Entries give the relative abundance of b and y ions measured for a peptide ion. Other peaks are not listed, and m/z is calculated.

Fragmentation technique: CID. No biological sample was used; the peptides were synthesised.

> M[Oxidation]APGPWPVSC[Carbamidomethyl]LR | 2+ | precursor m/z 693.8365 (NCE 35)
219.080(10) b2
507.763(20) y8++
535.266(30) y4
536.274(10) y9++
584.800(1000) y10++
656.286(60) b6
731.387(110) y6
852.407(20) b8
1014.519(30) y8
1071.540(20) y9
1168.593(90) y10
1212.554(10) b11

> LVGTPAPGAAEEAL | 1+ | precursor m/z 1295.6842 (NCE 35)
693.393(10) b8
757.373(1000) y8
764.430(40) b9
828.410(40) y9
835.467(40) b10
925.463(830) y10
964.510(70) b11
1026.510(110) y11
1083.532(440) y12
1093.552(170) b12
1164.589(240) b13
1182.600(20) y13

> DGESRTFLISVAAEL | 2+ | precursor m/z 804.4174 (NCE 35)
261.145(20) y2
332.182(40) y3
403.219(90) y4
502.287(40) y5
510.261(10) b9++
545.231(30) b5
553.777(40) b10++
589.319(340) y6
603.312(40) b11++
638.830(190) b12++
646.279(40) b6
653.872(30) y12++
674.349(300) b13++
702.403(90) y7
718.393(30) y13++
738.870(540) b14++
746.904(120) y14++
793.348(40) b7
815.487(20) y8
906.432(140) b8
962.556(20) y9
1019.516(1000) b9
1063.603(10) y10
1106.548(90) b10
1205.616(340) b11
1276.653(130) b12
1347.690(140) b13

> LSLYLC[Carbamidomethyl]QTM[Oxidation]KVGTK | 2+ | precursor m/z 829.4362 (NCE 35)
248.160(27) y2
305.182(365) y3
314.207(54) b3
390.718(27) y7++
404.250(243) y4
454.747(27) y8++
477.271(189) b4
532.345(162) y5
534.762(95) y9++
590.355(149) b5
591.305(297) y10++
627.815(54) b10++
672.836(648) y11++
677.349(41) b11++
679.381(203) y6
705.860(68) b12++
729.378(635) y12++
750.385(95) b6
756.383(108) b13++
772.894(230) y13++
780.428(392) y7
878.444(81) b7
908.487(297) y8
979.492(68) b8
1068.518(1000) y9
1126.527(54) b9
1181.602(541) y10
1254.622(149) b10
1344.665(149) y11
1353.691(567) b11
1410.712(108) b12
1457.749(27) y12
1511.760(108) b13